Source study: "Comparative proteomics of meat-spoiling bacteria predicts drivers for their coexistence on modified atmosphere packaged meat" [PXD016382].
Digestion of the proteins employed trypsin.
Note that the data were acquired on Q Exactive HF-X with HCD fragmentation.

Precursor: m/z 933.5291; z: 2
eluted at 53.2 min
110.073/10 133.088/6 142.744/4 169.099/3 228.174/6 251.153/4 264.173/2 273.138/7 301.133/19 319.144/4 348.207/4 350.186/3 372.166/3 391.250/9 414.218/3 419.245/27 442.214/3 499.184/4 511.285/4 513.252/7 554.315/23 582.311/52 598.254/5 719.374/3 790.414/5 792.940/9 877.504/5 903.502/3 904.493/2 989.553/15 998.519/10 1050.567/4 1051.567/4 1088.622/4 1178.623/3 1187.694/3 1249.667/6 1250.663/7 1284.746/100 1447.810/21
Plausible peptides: {"APIHYPVVPSVVFTSPR": "90%"}
Elemental formula: C89H136N22O22
Error: +12.7 ppm
Intensity explained: 77%
Cleavages seen: 7 of 16
Species: Leuconostoc gasicomitatum
Observed mass: 1865.044 Da
Order not shown by the fragments: A1-P2, P9-R17
Identified fragments: y9 at 989.55, y10 at 1088.62, y11 at 1187.69, y12 at 1284.75, y13 at 1447.81, y14++ at 792.94, b2 at 169.10, b4 at 419.25, b5 at 582.31, b8 at 877.50, b3-H2O at 264.17, a4 at 391.25, a5 at 554.32, int. IH at 251.15, int. HY-CO at 273.14, int. HY at 301.13, int. PIH at 348.21, int. IHY at 414.22, imm H at 110.07